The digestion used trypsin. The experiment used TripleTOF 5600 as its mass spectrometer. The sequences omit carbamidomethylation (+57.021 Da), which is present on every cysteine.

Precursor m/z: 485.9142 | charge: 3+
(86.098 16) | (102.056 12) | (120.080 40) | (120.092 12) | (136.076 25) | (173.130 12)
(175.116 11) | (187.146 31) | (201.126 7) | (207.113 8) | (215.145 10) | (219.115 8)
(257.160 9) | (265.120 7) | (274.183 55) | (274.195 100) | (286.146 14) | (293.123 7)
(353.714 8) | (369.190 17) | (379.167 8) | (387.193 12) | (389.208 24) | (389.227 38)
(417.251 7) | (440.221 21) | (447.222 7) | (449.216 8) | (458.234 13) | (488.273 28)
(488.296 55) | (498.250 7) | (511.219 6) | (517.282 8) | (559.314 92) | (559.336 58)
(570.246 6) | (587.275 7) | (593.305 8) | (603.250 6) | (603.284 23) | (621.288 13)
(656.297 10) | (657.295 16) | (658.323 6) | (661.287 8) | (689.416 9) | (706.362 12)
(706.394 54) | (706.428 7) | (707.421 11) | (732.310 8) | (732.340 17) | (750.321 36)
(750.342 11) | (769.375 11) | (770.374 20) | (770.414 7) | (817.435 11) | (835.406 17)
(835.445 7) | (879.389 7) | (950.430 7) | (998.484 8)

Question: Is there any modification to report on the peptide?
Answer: Modifications to report: none.

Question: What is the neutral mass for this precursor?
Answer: 1454.721 Da, where the mass equals 3 times (m/z − 1.00728).

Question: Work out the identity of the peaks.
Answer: 559.314: y5+, 274.183: y2+, 706.394: y6+, 120.080: Imm-F, 750.321: b7+, 187.146: a2+, 488.273: y4+, 136.076: Imm-Y, 389.208: y3+, 603.284: b6-H2O+, 440.221: b5-H2O+, 86.098: Imm-L/I, 621.288: b6+, 387.193: b4+, 817.435: y7-H2O+, 175.116: y1+, 257.160: y2-NH3+, 732.310: b7-H2O+, 998.484: y8+, 950.430: b9-H2O+, 447.222: int EFAV, 879.389: b8-H2O+, 835.445: y7+

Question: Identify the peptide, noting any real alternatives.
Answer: TLGDAYEFAVDVR
Assignment confidence: 0.99

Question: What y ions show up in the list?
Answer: y1, y2, y3, y4, y5, y6, y7 and y8.

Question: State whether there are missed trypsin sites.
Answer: None.

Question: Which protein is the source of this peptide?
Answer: Heat shock protein beta-7 (HSPB7, Q9UBY9), residues 77 to 89.